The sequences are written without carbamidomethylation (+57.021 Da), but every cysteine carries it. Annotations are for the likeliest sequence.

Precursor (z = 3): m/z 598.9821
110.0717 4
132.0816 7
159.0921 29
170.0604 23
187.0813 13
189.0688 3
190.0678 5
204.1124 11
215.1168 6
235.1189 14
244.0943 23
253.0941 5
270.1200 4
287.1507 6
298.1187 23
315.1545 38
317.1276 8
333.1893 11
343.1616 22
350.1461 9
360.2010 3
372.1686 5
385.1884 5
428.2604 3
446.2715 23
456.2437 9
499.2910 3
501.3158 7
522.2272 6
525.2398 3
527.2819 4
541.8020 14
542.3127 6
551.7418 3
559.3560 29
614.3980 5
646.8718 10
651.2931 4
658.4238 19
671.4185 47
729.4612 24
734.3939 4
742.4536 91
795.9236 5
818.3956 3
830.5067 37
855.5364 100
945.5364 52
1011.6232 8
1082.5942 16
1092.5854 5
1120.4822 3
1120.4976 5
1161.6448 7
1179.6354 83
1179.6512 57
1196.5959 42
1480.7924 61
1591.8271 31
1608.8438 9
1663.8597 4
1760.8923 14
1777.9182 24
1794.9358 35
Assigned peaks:
333.19  y3
446.27  y4
559.36  y5
658.42  y6
729.46  y7
830.51  y8
945.54  y9
1082.59  y10
541.80  y10++
1179.65  y11
646.87  y12++
1480.79  y14
1608.84  y15
372.17  b3
215.12  y2-NH3
428.26  y4-H2O
1161.64  y11-H2O
1591.83  y15-NH3
795.92  y15-H2O++
298.12  b2-NH3
1120.48  b10-NH3
287.15  a2
1794.94  parent
189.07  internal GM
235.12  internal PH
253.09  internal HD
317.13  internal QGM
350.15  internal PHD
522.23  internal PHDTA
110.07  imm H
159.09  imm W
Possible sequences:
1. WQGMIPHDTAVLLTGR [almost certain, 99%]
Modifications: none
Elemental formula: C80H127N23O22S
Precursor mass error: -0.1 ppm
Share of listed intensity explained: 47%
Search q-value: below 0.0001
Source protein: Disintegrin and metalloproteinase domain-containing protein 20-like (LOC100525589, A0A8D0UCH4)
Protein positions: 288-303
Protein's organism: Sus scrofa
Precursor neutral mass: 1793.924 Da

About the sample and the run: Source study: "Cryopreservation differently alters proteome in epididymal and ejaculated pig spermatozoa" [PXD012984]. The sample under study is from Sus scrofa domesticus. Recorded for this sample: material: spermatozoa. For digestion, trypsin was used. The instrument was TripleTOF 5600.